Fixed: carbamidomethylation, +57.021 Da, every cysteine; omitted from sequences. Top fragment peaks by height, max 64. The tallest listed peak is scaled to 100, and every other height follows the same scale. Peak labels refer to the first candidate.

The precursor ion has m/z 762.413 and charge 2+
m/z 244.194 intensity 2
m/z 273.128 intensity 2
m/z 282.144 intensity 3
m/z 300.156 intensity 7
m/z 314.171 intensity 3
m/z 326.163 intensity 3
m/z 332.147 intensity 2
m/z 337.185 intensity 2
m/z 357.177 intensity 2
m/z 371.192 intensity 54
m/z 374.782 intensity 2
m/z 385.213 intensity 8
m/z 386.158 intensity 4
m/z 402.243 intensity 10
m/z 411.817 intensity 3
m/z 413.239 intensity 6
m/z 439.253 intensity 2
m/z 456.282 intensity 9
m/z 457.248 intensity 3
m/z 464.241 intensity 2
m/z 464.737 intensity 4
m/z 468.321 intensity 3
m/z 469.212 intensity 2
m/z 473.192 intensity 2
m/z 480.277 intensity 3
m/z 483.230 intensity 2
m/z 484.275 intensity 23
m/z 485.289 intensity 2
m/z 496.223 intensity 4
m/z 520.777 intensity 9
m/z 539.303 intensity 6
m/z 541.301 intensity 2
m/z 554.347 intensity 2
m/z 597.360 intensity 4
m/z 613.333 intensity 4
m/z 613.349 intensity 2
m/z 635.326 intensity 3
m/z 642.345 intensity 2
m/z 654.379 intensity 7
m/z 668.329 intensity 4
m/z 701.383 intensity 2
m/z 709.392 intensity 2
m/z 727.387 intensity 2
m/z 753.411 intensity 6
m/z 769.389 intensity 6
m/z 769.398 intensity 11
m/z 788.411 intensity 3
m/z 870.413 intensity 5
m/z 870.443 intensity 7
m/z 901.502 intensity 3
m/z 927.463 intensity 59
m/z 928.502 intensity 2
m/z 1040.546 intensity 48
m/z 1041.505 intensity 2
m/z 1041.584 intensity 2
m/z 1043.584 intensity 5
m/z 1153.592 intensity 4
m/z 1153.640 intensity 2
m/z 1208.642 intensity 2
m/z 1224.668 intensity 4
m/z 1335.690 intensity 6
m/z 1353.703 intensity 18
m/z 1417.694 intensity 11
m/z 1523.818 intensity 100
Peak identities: y3+ = 402.24 | y4+ = 539.30 | y6+ = 769.40 | y7+ = 870.44 | y8+ = 927.46 | y8++ = 464.24 | y9+ = 1040.55 | y9++ = 520.78 | y10+ = 1153.64 | y11+ = 1224.67 | y12+ = 1353.70 | b3+ = 300.16 | b4+ = 371.19 | b5+ = 484.28 | b6+ = 597.36 | b7+ = 654.38 | y3-NH3+ = 385.21 | y12-H2O+ = 1335.69 | b3-H2O+ = 282.14 | a5+ = 456.28 | parent-H2O++ = 753.41 | parent+ = 1523.82 | internal EAI = 314.17 | internal TTE = 332.15 | internal VEAI = 413.24
Proposed peptide: AVEAILGTTEHNIR
Match confidence: 0.99
Modified residues: none
Matched intensity: 77%
Backbone bonds with an ion: 9 of 13

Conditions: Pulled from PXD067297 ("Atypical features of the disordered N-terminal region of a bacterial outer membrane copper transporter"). The sample analysed here came from Caulobacter vibrioides NA1000. Sample details: strain: NA1000; medium: PYE. Protease: trypsin. Acquired on timsTOF Pro.